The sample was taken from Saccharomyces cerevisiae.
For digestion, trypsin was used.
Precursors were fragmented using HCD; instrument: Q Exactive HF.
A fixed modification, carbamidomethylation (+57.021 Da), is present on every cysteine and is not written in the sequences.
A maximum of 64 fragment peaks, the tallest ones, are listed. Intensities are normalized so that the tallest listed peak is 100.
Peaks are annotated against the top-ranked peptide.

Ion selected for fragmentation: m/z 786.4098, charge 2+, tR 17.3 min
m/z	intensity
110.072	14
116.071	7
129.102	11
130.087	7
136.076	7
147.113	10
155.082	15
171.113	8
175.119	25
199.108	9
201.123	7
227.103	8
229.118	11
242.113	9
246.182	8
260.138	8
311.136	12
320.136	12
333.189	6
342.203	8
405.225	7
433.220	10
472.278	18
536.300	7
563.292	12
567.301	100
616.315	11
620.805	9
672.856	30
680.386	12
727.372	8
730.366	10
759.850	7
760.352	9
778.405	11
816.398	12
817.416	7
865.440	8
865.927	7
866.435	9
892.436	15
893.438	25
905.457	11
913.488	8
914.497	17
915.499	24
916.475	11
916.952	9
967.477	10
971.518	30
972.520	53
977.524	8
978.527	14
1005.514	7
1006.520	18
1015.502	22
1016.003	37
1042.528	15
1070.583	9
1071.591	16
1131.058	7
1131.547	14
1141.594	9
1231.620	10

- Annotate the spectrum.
  m/z 175.12: y1
m/z 333.19: y3
m/z 567.30: y5
m/z 680.39: y6
m/z 914.50: y8
m/z 971.52: y9
m/z 1070.58: y10
m/z 229.12: b2
m/z 342.20: b3
m/z 892.44: b8
m/z 1005.51: b9
m/z 201.12: a2
m/z 977.52: a9
m/z 405.23: int GPHI
m/z 110.07: H immonium

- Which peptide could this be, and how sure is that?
    IDLCVGPHIPHTGR: near certain

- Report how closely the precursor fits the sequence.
  The calculated m/z equals 786.4092; accordingly, the error equals +0.8 ppm.